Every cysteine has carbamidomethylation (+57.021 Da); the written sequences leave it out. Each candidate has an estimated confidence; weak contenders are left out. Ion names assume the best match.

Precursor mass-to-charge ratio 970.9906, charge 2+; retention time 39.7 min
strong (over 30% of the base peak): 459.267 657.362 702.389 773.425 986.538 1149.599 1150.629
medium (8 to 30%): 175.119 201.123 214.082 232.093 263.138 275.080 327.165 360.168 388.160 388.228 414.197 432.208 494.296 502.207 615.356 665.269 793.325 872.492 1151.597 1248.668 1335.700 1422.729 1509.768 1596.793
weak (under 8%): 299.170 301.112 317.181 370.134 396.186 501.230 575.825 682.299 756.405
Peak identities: y1 (175.12) | int. SL (201.12) | b3-H2O (214.08) | b3 (232.09) | int. VY (263.14) | b4-H2O (327.17) | y3 (388.23) | b5-H2O (414.20) | b5 (432.21) | y4 (459.27) | b6-H2O (501.23) | y6 (615.36) | y7 (702.39) | y8-NH3 (756.41) | y8 (773.43) | y9 (872.49) | y10 (986.54) | y11 (1149.60) | y12 (1248.67) | y13 (1335.70) | y14 (1422.73) | y15 (1509.77) | y16 (1596.79)
Sequence: GSSLSSSSVYNVASGVANVR
Reliability: secure
Lower-ranked matches: none found
Theoretical neutral mass: 1939.9599 Da | Precursor error: +3.5 ppm | Explained intensity: 62% | Precursor neutral mass: 1939.967 Da | Order taken from the database: G1-S3, G15-V16, N18-V19

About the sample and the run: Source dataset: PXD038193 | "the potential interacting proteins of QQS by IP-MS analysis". Sample source (organism): Arabidopsis thaliana. Recorded for this sample: material: anthers; time: flower stage 12-15; genotype: wild type; extract: anti-FLAG immunoprecipitation. Proteolysis was carried out with trypsin. Instrument and fragmentation method: LTQ, HCD.